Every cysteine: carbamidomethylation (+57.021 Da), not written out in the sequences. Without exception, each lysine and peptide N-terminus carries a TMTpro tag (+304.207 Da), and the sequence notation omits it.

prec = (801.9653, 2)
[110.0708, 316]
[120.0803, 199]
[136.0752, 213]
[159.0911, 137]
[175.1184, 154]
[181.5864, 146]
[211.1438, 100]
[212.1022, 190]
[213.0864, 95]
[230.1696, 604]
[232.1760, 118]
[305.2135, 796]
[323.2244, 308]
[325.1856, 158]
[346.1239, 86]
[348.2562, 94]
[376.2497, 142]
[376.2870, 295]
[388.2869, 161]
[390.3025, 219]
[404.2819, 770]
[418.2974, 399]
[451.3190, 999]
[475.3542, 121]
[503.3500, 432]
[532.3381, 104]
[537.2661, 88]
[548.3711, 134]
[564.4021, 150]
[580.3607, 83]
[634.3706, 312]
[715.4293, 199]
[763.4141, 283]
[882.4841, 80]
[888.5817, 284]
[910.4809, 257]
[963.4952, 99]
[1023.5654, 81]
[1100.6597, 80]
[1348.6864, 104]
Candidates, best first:
1. ITDEFIEK (99%)
Modifications: only the fixed ones | Chemical formula: C61[13C]14H121N11[15N]4O22 | Monoisotopic mass: 1601.9162 Da | Precursor mass error: -0.1 ppm | Explained intensity: 40% | Cleavages seen: 6 of 7 | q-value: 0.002 | Protein: LIX1-like protein (Lix1l, Q8BQ89) | Taxon: Mus musculus
Ion assignments: immonium F (120.0803) | whole tag (305.2135) | internal-TDE (346.1239) | a1 (390.3025) | b1 (418.2974) | y1 (451.3190) | y2 (580.3607) | b3 (634.3706) | b4 (763.4141) | a5 (882.4841) | b5 (910.4809) | b6 (1023.5654)

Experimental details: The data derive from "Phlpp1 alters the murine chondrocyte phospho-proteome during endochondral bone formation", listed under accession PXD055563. Sample origin: Mus musculus. The sample: material: chondrocytes; extract: total protein (unenriched); fraction: 12. The protease used was trypsin. Data acquired on Orbitrap Fusion Lumos.